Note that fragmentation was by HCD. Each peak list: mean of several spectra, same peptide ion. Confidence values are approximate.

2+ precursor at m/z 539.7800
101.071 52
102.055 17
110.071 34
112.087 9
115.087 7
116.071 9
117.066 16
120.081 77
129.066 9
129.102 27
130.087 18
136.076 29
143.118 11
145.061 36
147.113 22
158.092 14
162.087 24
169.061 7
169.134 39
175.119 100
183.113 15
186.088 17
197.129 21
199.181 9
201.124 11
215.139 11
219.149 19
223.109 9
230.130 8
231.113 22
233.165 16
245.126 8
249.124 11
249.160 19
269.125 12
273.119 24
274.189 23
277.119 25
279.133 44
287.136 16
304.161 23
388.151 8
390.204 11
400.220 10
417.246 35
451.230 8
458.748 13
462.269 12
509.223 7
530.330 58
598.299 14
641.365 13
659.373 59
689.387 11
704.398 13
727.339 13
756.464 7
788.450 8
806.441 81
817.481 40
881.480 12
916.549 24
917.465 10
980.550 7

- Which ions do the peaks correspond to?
  Imm-Q at 101.071; Imm-E at 102.055; Imm-R-17 at 112.087; a2 at 117.066; Imm-F at 120.081; b2 at 145.061; y1-17 at 158.092; y1 at 175.119; int. GQ at 186.088; a3 at 245.126; int. FE-28 at 249.124; b3 at 273.119; int. FE at 277.119; y2-17 at 287.136; y2 at 304.161; int. FEL at 390.204; y3-17 at 400.220; y3 at 417.246; y7-18^2 at 458.748; y4 at 530.330; y5-18 at 641.365; y5 at 659.373; y6 at 806.441; y7-17 at 917.465

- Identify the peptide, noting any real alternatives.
  SGQFELLER [very high, 99%]

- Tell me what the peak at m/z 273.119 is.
  The ion b3 gives the peak at m/z 273.119; it corresponds to the first 3 residues (SGQ), charge 1+.

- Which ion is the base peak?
  The ion y1 gives the peak at m/z 175.119; it corresponds to the last residue (R), charge 1+.